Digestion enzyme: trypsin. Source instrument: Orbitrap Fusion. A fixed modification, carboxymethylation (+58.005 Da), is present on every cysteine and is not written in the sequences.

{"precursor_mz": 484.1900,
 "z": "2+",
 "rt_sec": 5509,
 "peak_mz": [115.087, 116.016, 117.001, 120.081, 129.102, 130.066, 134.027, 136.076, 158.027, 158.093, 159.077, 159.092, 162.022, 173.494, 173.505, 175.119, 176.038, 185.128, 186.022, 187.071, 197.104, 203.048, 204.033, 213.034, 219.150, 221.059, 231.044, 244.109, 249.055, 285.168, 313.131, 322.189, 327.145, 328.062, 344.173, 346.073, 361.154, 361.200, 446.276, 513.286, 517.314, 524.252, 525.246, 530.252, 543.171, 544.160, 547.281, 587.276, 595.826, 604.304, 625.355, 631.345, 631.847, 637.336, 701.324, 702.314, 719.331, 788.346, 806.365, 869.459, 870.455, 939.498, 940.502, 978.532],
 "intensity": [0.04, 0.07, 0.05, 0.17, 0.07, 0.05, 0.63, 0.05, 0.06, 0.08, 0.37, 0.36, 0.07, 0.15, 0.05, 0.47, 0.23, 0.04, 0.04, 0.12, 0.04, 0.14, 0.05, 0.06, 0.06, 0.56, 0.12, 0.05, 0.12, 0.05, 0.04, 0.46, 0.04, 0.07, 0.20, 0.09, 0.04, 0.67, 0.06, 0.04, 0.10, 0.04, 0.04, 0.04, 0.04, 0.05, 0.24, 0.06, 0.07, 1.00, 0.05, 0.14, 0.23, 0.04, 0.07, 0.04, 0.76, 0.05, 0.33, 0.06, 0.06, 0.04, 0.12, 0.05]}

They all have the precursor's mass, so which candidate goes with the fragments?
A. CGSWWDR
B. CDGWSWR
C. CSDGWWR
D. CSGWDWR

Select C (CSDGWWR). Count of matched b and y ions: 2 for A, 3 for B, 7 for C and 5 for D.

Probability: 99%
Assignments:
ion	m/z
a_1	134.027
y_1-NH3	158.093
immonium W	159.092
y_1	175.119
a_2	221.059
b_2-H2O	231.044
int GW	244.109
b_2	249.055
y_2-NH3	344.173
b_3-H2O	346.073
y_2	361.200
y_3-NH3	530.252
y_3	547.281
y_4-NH3	587.276
y_4	604.304
y_5-H2O	701.324
y_5	719.331
y_6-H2O	788.346
y_6	806.365